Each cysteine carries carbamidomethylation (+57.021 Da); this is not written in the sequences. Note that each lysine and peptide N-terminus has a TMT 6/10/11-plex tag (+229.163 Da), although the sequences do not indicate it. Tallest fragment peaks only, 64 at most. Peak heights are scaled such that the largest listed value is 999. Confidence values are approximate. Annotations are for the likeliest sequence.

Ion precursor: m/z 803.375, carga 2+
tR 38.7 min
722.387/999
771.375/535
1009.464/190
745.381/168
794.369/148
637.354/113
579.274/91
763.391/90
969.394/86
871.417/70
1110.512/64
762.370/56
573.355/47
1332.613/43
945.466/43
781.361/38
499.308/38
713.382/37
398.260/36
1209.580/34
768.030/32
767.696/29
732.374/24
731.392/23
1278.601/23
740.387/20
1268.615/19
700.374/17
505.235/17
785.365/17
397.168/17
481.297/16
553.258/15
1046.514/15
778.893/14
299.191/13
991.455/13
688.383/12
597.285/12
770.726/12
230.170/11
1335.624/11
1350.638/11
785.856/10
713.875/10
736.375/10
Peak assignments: 637.354 y3; 1009.464 y6; 505.235 y6(2+); 1110.512 y7; 1209.580 y8; 397.168 b1; 597.285 b3; 969.394 b6; 573.355 y3-CH4SO; 688.383 y4-CH4SO; 945.466 y6-CH4SO; 991.455 y6-H2O; 1046.514 y7-CH4SO; 398.260 b2-H3PO4; 499.308 b3-H3PO4; 579.274 b3-H2O; 871.417 b6-H3PO4; 771.375 parent-CH4SO(2+); 794.369 parent-H2O(2+); 230.170 whole tag
Best candidate: S[Phospho]VTPCDM[Oxidation]NK 0.99
Elemental formula: C57[13C]8H111N14[15N]2O24PS2
Calculated mass: 1604.7345 Da
Explained intensity: 47%
Cleavages seen: 4 of 8
From protein: Glideosome-associated protein 45 (GAP45, Q8I5I8)
Protein positions: 156-164
Taxon: Plasmodium falciparum
Neutral mass: 1604.735 Da

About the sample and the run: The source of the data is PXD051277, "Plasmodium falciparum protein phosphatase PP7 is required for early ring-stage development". This sample is of Plasmodium falciparum 3D7 origin. Conditions of this sample: strain: 3D7 DiCre PP7-HA:loxP; material: schizonts (saponin-lysed parasite pellet); medium: RPMI 1640 with Albumax II in human erythrocytes; extract: SMOAC phosphopeptide enrichment, basic reversed-phase fractionation; tmt channels: vehicle (DMSO) vs rapamycin-induced PP7 disruption, 5 each; fraction: fraction 4. Protease for the digest: trypsin. Acquired on Orbitrap Eclipse with CID.